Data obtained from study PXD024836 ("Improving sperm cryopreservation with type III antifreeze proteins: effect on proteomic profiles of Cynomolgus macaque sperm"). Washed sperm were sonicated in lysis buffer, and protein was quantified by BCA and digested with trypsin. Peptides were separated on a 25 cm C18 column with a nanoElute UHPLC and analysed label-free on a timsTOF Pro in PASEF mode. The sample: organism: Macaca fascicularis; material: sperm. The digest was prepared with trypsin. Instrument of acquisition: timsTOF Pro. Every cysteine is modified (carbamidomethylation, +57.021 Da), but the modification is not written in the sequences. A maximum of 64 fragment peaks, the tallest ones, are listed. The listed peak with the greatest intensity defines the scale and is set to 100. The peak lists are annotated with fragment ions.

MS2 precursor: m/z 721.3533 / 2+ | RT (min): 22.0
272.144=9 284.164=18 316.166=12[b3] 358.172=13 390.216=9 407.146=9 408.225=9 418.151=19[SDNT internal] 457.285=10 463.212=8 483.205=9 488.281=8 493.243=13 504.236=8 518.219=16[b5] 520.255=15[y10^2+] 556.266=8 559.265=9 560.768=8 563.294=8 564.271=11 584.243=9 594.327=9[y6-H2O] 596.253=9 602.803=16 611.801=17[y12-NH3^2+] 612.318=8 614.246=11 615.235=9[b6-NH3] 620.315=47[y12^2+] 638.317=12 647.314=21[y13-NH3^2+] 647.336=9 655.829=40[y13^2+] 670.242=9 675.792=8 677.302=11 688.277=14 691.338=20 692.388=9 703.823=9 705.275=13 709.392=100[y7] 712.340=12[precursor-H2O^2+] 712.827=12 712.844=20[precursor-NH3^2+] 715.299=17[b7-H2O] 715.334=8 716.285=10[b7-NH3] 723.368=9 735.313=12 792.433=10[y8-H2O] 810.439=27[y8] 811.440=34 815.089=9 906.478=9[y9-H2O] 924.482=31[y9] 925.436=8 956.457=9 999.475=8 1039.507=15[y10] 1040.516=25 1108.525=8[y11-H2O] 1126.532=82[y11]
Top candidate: MALSDNTPAGVTHK
Estimated confidence: 99%
Elemental formula: C60H100N18O21S | Error: -7.7 ppm | Intensity explained: 54% | Precursor neutral mass: 1440.692 Da | Order not shown by the fragments: P8-K14